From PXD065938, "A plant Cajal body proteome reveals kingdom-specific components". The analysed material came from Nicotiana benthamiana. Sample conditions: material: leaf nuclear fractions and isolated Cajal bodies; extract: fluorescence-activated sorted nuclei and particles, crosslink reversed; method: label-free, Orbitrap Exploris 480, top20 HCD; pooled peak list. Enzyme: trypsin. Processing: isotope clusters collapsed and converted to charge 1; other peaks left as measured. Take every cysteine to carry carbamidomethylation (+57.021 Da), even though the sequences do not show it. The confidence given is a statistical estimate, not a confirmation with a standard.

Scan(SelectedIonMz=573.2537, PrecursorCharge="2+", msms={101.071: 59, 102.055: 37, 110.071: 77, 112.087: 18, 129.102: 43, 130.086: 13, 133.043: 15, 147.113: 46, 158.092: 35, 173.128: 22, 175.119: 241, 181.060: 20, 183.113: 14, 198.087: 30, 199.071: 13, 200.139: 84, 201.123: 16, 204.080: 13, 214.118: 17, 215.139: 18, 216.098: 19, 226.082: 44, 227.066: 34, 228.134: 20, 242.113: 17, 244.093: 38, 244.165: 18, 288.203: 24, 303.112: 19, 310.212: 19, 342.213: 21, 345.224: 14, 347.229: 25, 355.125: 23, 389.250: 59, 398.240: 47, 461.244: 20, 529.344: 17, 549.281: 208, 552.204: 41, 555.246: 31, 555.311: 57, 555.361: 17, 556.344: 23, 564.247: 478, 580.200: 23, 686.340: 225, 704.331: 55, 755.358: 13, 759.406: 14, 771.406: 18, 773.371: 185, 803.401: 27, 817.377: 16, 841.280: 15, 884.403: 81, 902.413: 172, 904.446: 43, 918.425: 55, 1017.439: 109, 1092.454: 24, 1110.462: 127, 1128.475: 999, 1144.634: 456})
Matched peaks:
  175.12 y1+
  288.20 y2+
  389.25 y3+
  549.28 y4+
  686.34 y5+
  773.37 y6+
  902.41 y7+
  1017.44 y8+
  244.09 b2+
  158.09 y1-NH3+
  755.36 y6-H2O+
  884.40 y7-H2O+
  226.08 b2-H2O+
  227.07 b2-NH3+
  355.13 b3-H2O+
  580.20 b5-NH3+
  841.28 b7-NH3+
  101.07 a1+
  216.10 a2+
  564.25 prec-H2O++
  215.14 internal-TI
  102.06 immonium E
  110.07 immonium H
  112.09 immonium R-NH3
  133.04 immonium C(cam)
Putative peptide: QDESHCTIR
Probability: 99%
Chemical formula: C44H72N16O18S
Theoretical neutral mass: 1144.4931 Da
Error: -0.2 ppm
Explained intensity: 47%
Bonds covered: 8 of 8
Cleavage: one end was not made by the enzyme